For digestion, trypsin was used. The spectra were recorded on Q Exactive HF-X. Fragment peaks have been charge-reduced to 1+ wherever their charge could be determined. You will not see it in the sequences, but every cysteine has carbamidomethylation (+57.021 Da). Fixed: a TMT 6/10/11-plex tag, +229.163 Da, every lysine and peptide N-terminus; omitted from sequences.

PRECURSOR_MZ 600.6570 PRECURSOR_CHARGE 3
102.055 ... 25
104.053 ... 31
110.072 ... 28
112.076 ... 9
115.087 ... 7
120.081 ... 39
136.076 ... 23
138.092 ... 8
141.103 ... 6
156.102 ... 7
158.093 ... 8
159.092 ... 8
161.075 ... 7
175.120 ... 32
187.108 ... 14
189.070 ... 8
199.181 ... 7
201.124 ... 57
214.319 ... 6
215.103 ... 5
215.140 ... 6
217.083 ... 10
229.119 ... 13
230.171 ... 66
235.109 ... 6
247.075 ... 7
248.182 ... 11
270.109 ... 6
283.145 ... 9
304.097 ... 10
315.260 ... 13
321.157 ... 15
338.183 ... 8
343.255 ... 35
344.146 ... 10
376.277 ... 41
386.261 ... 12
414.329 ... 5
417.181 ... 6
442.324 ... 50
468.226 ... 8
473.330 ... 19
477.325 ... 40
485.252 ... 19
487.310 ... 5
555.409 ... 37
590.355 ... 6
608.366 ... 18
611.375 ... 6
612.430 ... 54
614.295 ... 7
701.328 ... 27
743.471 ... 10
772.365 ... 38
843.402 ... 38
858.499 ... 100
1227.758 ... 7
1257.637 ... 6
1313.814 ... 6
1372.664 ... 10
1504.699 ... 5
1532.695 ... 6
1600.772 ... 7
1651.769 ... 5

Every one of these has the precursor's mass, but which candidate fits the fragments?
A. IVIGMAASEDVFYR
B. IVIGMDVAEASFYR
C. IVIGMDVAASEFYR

IVIGMDVAASEFYR, candidate C. Counting the matched b and y ions gives 8 for A, 11 for B and 13 for C.

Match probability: 0.99
Fragment annotation: 102.055 Imm-E, 104.053 Imm-M, 120.081 Imm-F, 136.076 Imm-Y, 158.093 y1-17, 161.075 GM-28 internal, 175.120 y1, 187.108 DV-28 internal, 189.070 GM internal, 215.103 DV internal, 217.083 SE internal, 230.171 cleaved tag, 247.075 MD internal, 304.097 GMD internal, 315.260 a1, 321.157 y2-17, 338.183 y2, 343.255 b1, 414.329 a2, 417.181 IGMD internal, 442.324 b2, 468.226 y3-17, 485.252 y3, 555.409 b3, 612.430 b4, 614.295 y4, 701.328 y5, 743.471 b5, 772.365 y6, 843.402 y7, 858.499 b6